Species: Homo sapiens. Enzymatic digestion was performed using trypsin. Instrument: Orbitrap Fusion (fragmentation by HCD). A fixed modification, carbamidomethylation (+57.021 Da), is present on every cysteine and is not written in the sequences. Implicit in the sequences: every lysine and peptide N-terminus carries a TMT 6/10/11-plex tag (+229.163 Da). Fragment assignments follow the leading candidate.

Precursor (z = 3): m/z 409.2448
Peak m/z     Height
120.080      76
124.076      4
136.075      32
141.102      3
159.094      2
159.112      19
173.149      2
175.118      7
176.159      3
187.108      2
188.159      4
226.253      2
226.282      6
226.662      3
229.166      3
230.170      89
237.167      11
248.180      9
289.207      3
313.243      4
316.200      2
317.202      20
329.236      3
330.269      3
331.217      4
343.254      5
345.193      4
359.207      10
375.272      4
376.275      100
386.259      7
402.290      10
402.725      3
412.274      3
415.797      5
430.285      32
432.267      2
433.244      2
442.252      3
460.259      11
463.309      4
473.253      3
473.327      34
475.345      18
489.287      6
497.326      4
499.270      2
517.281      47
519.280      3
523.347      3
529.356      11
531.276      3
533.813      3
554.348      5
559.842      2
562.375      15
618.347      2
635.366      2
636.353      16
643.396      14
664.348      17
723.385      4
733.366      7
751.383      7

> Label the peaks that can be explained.
376.275 y1 +K
475.345 y2 +V
562.375 y3 +S
359.207 b1 +E
460.259 b2 +T
517.281 b3 +G
664.348 b4 +F
751.383 b5 +S
442.252 b2-H2O
499.270 b3-H2O
733.366 b5-H2O
331.217 a1
432.267 a2
489.287 a3
636.353 a4
723.385 a5
159.112 int(SV-CO)
187.108 int(SV)
120.080 immonium F
230.170 whole tag

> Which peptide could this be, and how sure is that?
ETGFSVK, very high

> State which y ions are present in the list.
y1, y2 and y3.

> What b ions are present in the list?
b1, b2, b3, b4 and b5.

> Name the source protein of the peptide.
Tyrosine-protein phosphatase non-receptor type 2 (PTPN2, P17706), residues 138 to 144.

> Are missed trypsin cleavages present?
Count: 0.